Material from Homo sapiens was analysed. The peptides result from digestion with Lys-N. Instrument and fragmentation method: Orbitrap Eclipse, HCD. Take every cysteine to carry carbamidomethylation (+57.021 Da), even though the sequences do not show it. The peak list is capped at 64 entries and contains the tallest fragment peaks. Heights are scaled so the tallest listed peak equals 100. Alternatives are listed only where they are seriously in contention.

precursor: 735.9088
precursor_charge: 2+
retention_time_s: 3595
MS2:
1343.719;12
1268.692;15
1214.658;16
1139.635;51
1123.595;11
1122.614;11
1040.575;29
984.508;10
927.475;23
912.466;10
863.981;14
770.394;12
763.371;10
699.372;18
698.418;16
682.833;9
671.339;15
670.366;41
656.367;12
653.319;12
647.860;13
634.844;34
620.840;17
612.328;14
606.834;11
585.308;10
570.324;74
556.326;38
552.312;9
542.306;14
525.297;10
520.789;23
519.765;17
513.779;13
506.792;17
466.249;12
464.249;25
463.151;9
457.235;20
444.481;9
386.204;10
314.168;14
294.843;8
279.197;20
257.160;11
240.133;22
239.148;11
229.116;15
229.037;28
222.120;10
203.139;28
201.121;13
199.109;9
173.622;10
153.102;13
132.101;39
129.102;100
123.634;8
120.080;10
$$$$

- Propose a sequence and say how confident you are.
  KQEALKNDLVEAL - high

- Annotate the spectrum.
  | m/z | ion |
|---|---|
| 132.101 | y1 |
| 201.121 | int DL-28 |
| 203.139 | y2 |
| 229.116 | int DL |
| 239.148 | b2-18 |
| 240.133 | b2-17 |
| 257.160 | b2 |
| 314.168 | y3-18 |
| 386.204 | b3 |
| 457.235 | b4 |
| 464.249 | b8^2 |
| 520.789 | b9^2 |
| 552.312 | b5-18 |
| 570.324 | b5 |
| 634.844 | b11^2 |
| 670.366 | b12^2 |
| 698.418 | b6 |
| 927.475 | b8 |
| 1040.575 | b9 |
| 1122.614 | b10-17 |
| 1139.635 | b10 |
| 1214.658 | y11 |
| 1268.692 | b11 |